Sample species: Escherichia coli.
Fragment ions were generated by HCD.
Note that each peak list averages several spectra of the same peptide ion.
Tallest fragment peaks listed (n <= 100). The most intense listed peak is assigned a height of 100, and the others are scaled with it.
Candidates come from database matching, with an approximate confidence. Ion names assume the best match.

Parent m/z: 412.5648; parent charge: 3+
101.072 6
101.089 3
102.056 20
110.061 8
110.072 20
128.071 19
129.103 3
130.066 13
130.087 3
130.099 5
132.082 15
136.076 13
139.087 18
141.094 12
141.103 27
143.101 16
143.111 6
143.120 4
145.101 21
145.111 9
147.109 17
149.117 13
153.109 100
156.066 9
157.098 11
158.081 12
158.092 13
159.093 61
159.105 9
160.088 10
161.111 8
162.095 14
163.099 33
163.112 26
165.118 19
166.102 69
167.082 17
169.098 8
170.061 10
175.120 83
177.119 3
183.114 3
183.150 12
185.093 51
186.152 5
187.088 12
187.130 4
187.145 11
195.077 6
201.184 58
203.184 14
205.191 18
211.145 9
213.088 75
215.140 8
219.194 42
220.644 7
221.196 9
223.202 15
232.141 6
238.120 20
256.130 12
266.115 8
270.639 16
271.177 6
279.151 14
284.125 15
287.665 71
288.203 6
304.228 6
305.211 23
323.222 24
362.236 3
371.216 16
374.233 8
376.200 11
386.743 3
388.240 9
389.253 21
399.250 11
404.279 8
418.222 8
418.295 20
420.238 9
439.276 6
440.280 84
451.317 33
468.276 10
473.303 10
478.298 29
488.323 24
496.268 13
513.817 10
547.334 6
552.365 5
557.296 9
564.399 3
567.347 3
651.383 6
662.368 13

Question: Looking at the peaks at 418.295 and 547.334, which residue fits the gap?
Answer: For a gap of 129.039, the match is glutamate (E), with residue mass 129.043.

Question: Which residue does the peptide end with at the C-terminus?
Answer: Residue: arginine (R).

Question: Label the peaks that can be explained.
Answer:
175.120 → y(1)
388.240 → y(3)
287.665 → y(4)^2+
418.295 → b(1)
547.334 → b(2)
662.368 → b(3)
158.092 → y(1)-NH3
371.216 → y(3)-NH3
557.296 → y(4)-NH3
279.151 → y(4)-NH3^2+
102.056 → Imm-E
159.093 → Imm-W
305.211 → cleaved tag

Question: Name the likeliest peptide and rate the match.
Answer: (+304.21)-LEDWGRR, near certain, 99%

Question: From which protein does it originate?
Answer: Small ribosomal subunit protein bS6 (rpsF, P02358), residues 39 to 45.

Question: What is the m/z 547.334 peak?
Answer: Peak at m/z 547.334, assigned b(2): the first 2 residues (LE), charge 1+.

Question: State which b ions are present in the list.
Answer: b1, b2 and b3.